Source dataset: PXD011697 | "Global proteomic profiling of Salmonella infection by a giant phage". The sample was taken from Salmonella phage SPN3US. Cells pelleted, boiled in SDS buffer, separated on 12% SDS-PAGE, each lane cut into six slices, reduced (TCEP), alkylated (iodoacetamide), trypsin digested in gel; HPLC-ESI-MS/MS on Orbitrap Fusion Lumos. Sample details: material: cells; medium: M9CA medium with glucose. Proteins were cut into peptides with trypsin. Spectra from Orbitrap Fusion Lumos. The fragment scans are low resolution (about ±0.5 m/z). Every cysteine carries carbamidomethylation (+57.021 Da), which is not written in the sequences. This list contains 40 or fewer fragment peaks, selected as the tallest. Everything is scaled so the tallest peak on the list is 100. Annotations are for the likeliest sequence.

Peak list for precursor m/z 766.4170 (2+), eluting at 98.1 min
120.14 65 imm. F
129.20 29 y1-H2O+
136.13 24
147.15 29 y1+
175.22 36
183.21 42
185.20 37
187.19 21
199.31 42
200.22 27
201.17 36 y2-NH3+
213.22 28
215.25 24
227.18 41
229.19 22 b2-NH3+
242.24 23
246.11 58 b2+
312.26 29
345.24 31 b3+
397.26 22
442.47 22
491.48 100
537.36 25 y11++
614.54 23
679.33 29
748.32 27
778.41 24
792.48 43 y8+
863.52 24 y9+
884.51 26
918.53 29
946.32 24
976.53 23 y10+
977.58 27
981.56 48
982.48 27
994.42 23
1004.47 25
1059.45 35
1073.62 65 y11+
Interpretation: MNVNPLAALSGFVAK, very strong
Mods: none; Elemental formula: C69H114N18O19S; Matched intensity: 34%; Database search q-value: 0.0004; Protein match: Uncharacterized protein (SPN3US_0214, G5DEV7); Species: Salmonella phage; Residues the ladder does not order: M1-N2, A8-A14